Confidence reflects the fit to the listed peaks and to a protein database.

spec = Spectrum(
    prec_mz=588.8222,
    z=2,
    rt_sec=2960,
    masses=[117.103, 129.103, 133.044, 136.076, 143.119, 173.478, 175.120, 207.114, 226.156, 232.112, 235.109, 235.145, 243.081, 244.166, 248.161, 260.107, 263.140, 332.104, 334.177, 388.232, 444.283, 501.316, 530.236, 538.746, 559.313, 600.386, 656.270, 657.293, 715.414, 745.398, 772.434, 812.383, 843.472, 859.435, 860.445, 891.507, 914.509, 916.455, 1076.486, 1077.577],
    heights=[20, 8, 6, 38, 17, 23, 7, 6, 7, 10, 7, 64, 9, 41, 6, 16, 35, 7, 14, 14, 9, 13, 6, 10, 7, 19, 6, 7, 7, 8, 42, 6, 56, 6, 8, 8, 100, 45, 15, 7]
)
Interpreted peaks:
136.076	imm Y
175.120	y1
207.114	internal YA-CO
235.109	internal YA
235.145	a2
263.140	b2
334.177	b3
388.232	y4
501.316	y5
600.386	y6
715.414	y7
772.434	y8
843.472	y9
914.509	y10
1077.577	y11
Ranked matches:
1. VYAAGDVIGGVR - confident, 99%
Modifications: none
Share of listed intensity explained: 58%
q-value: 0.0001
Taxon: Nitratidesulfovibrio vulgaris
Precursor neutral mass: 1175.630 Da
Order not fixed by the main ion series: G9-V11
Another precursor seems to contribute: VC[+57.0215]GNWDSLPK, charge 2, m/z 588.28; its peaks: y2 244.166, b2 260.107, y4 444.283, y5 559.313, y7 859.435, y8 916.455, y9 1076.486

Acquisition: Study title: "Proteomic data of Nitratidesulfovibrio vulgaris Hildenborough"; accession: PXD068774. Organism: Nitratidesulfovibrio vulgaris str. Hildenborough. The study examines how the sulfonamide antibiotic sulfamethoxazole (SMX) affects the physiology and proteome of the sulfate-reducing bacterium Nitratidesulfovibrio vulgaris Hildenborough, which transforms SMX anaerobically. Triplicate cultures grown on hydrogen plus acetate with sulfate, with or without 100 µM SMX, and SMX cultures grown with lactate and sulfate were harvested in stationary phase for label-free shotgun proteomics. Digestion enzyme: trypsin. Tandem mass spectra were obtained on Orbitrap Fusion by means of HCD fragmentation.